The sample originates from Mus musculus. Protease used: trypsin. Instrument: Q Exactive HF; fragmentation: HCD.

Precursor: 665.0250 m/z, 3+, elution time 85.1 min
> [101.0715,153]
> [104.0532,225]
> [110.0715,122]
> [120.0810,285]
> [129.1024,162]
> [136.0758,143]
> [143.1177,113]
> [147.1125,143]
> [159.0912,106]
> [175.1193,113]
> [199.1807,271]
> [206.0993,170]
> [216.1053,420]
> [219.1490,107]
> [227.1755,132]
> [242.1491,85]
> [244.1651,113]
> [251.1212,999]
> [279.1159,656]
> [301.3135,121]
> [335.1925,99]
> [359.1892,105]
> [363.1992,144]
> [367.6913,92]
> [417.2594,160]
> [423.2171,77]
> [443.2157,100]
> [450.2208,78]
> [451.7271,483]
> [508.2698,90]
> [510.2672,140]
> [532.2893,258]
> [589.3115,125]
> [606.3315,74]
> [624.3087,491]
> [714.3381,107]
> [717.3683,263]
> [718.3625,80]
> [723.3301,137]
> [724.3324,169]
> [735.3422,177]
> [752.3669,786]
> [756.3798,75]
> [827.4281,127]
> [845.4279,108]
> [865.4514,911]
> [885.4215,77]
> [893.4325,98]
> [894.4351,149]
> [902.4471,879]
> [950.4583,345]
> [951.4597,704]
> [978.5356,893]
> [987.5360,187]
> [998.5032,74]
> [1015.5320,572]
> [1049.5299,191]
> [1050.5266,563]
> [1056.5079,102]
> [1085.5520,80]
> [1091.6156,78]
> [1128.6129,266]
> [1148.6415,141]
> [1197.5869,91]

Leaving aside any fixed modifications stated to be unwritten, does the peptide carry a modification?
Yes; deamidation on N4.

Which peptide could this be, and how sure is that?
1) RLFN[+0.9840]GQQGIIIQNFSTR (prob. 98%)

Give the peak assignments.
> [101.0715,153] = immonium Q
> [104.0532,225] = unassigned
> [110.0715,122] = unassigned
> [120.0810,285] = immonium F
> [129.1024,162] = unassigned
> [136.0758,143] = unassigned
> [143.1177,113] = unassigned
> [147.1125,143] = unassigned
> [159.0912,106] = unassigned
> [175.1193,113] = y1
> [199.1807,271] = internal II-CO
> [206.0993,170] = unassigned
> [216.1053,420] = unassigned
> [219.1490,107] = unassigned
> [227.1755,132] = internal II
> [242.1491,85] = internal IQ
> [244.1651,113] = unassigned
> [251.1212,999] = unassigned
> [279.1159,656] = unassigned
> [301.3135,121] = unassigned
> [335.1925,99] = unassigned
> [359.1892,105] = b6^2+
> [363.1992,144] = y3
> [367.6913,92] = unassigned
> [417.2594,160] = b3
> [423.2171,77] = b7^2+
> [443.2157,100] = b8-NH3^2+
> [450.2208,78] = unassigned
> [451.7271,483] = b8^2+
> [508.2698,90] = b9^2+
> [510.2672,140] = y4
> [532.2893,258] = b4
> [589.3115,125] = b5
> [606.3315,74] = unassigned
> [624.3087,491] = y5
> [714.3381,107] = unassigned
> [717.3683,263] = b6
> [718.3625,80] = unassigned
> [723.3301,137] = unassigned
> [724.3324,169] = unassigned
> [735.3422,177] = y6-NH3
> [752.3669,786] = y6
> [756.3798,75] = unassigned
> [827.4281,127] = unassigned
> [845.4279,108] = b7
> [865.4514,911] = y7
> [885.4215,77] = b8-NH3
> [893.4325,98] = unassigned
> [894.4351,149] = unassigned
> [902.4471,879] = b8
> [950.4583,345] = unassigned
> [951.4597,704] = unassigned
> [978.5356,893] = y8
> [987.5360,187] = a9
> [998.5032,74] = b9-NH3
> [1015.5320,572] = b9
> [1049.5299,191] = unassigned
> [1050.5266,563] = unassigned
> [1056.5079,102] = unassigned
> [1085.5520,80] = unassigned
> [1091.6156,78] = y9
> [1128.6129,266] = b10
> [1148.6415,141] = y10
> [1197.5869,91] = unassigned

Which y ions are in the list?
y1, y3, y4, y5, y6, y7, y8, y9 and y10.

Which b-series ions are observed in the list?
b3, b4, b5, b6, b7, b8, b9 and b10.

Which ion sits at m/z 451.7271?
m/z 451.7271 is b8^2+: the first 8 residues (RLFNGQQG), charge 2+.